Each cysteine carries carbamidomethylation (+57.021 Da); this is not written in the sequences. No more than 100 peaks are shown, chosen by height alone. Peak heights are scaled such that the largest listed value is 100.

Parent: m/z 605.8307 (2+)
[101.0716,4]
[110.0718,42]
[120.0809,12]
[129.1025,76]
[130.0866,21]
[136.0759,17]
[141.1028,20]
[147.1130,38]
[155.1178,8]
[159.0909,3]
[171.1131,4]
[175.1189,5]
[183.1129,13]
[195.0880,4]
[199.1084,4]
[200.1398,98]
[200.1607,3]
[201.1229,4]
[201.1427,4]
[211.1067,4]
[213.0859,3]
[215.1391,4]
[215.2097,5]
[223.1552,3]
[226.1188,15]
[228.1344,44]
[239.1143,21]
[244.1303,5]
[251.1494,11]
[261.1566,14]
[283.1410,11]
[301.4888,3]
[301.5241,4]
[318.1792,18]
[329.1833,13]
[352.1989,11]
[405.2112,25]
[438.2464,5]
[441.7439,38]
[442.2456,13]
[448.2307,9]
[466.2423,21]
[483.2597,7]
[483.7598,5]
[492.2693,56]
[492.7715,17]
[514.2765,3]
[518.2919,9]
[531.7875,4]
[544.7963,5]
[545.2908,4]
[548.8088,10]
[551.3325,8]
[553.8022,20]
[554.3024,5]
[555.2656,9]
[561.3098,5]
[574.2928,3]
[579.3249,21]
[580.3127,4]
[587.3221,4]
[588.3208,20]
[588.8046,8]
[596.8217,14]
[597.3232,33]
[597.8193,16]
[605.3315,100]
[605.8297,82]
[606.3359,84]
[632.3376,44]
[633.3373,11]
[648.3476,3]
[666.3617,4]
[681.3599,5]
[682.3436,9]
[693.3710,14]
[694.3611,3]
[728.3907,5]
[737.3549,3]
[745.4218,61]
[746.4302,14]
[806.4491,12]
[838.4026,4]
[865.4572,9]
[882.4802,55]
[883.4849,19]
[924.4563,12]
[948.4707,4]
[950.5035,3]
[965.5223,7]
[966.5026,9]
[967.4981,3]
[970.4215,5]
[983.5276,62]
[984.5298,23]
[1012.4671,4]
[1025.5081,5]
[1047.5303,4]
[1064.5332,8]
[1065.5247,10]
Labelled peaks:
| m/z | ion |
|---|---|
| 110.0718 | H immonium |
| 129.1025 | y1-H2O |
| 130.0866 | y1-NH3 |
| 147.1130 | y1 |
| 183.1129 | int(LS-H2O) |
| 200.1398 | a2 |
| 201.1229 | int(LS) |
| 201.1427 | a2 isotope |
| 211.1067 | b2-NH3 |
| 215.1391 | int(LT) |
| 223.1552 | int(HL-CO) |
| 228.1344 | b2 |
| 239.1143 | int(TH) |
| 244.1303 | y2-NH3 |
| 251.1494 | int(HL) |
| 261.1566 | y2 |
| 318.1792 | y3 |
| 329.1833 | b3 |
| 352.1989 | int(LTH) |
| 405.2112 | y4 |
| 438.2464 | b8-H2O 2+ |
| 441.7439 | y8 2+ |
| 442.2456 | y8 2+ isotope |
| 448.2307 | b4-H2O |
| 466.2423 | b4 |
| 483.2597 | y9-H2O 2+ |
| 483.7598 | y9-H2O 2+ isotope |
| 492.2693 | y9 2+ |
| 492.7715 | y9 2+ isotope |
| 518.2919 | y5 |
| 548.8088 | y10 2+ |
| 551.3325 | a5 |
| 561.3098 | b5-H2O |
| 579.3249 | b5 |
| 596.8217 | precursor-H2O 2+ |
| 597.3232 | precursor-NH3 2+ |
| 597.8193 | precursor-NH3 2+ isotope |
| 605.8297 | precursor 2+ |
| 606.3359 | precursor 2+ isotope |
| 632.3376 | y6 |
| 633.3373 | y6 isotope |
| 693.3710 | b6 |
| 728.3907 | y7-NH3 |
| 745.4218 | y7 |
| 746.4302 | y7 isotope |
| 806.4491 | b7 |
| 865.4572 | y8-NH3 |
| 882.4802 | y8 |
| 883.4849 | y8 isotope |
| 950.5035 | b9 |
| 965.5223 | y9-H2O |
| 966.5026 | y9-NH3 |
| 967.4981 | y9-NH3 isotope |
| 983.5276 | y9 |
| 984.5298 | y9 isotope |
| 1047.5303 | b10-NH3 |
Rank 1: NLTHLNLSGNK (confidence 99%)
Formula: C51H87N17O17
Precursor mass error: +0.2 ppm
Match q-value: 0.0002
Neutral mass: 1209.647 Da
Specificity: one end was not made by the enzyme

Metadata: Conditions of this sample: organism: Gallus gallus; fraction: high-pH fraction 7. Digestion protease: trypsin. Fragment spectra were generated by HCD and measured on Q Exactive.